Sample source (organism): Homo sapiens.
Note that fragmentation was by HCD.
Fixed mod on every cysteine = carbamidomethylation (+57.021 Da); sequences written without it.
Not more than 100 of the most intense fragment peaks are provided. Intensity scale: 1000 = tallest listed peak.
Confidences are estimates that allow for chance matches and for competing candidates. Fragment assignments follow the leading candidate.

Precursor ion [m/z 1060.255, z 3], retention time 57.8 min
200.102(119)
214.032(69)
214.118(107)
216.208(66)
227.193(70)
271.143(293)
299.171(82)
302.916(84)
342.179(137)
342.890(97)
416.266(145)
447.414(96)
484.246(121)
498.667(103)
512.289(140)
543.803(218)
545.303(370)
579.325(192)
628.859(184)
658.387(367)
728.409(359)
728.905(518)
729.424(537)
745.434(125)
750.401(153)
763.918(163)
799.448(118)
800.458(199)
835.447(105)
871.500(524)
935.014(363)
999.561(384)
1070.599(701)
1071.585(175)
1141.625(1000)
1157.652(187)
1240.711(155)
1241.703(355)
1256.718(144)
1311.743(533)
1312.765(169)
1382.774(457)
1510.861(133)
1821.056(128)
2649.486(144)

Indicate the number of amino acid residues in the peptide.
34 residues long.

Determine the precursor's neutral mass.
With 1.00728 as the proton mass, (m/z − 1.00728) × 3 = 3177.743 Da.

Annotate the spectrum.
416.27 → y3 +QLR
545.30 → y4 +E
658.39 → y5 +L
729.42 → y6 +A
800.46 → y7 +A
871.50 → y8 +A
999.56 → y9 +Q
1070.60 → y10 +A
1141.63 → y11 +A
1240.71 → y12 +V
1311.74 → y13 +A
1382.77 → y14 +A
1510.86 → y15 +Q
745.43 → b8
543.80 → b12++
1157.65 → b13 +A
579.33 → b13++
1256.72 → b14 +V
628.86 → b14++
728.41 → b16++ +QA
763.92 → b17++ +A
799.45 → b18++ +A
200.10 → int(AQ)
214.12 → int(AAA)
271.14 → int(AAQ)
299.17 → int(AVQ)
342.18 → int(AAQA)
728.91 → b16++ iso1

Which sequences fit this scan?
LAGHPVVAAQAAAVQAAAAQAAVAAQAAALEQLR
Confidence: 0.99

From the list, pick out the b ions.
b8, b12, b13, b14, b16, b17 and b18.

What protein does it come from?
AT-rich interactive domain-containing protein 3A (ARID3A, Q99856), residues 417 to 450.